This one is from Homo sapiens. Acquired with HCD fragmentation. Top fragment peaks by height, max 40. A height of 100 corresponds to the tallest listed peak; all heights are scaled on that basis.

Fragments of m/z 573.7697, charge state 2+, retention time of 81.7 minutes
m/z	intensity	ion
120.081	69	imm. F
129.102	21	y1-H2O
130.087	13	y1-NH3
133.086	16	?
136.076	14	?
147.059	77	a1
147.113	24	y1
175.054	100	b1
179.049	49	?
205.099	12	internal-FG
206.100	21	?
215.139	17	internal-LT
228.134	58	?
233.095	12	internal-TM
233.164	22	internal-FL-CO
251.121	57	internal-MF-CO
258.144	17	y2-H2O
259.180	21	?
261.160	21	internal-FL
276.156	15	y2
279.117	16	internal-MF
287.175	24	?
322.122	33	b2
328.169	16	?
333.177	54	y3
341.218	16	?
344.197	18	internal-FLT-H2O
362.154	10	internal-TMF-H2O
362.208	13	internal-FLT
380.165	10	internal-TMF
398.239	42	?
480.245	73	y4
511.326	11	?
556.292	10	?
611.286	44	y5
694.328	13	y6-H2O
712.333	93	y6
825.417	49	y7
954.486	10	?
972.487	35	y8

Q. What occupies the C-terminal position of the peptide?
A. Lysine [K].

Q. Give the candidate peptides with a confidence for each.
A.
#1 [Carbamyl]-MFLTMFGEK, 99%

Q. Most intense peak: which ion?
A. The peak at m/z 175.054 is assigned to b1, which represents the first residue (M), charge 1+.

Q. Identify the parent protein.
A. Myosin regulatory light polypeptide 9 (MYL9, P24844), residues 85 to 93 (shared; other genes: 2).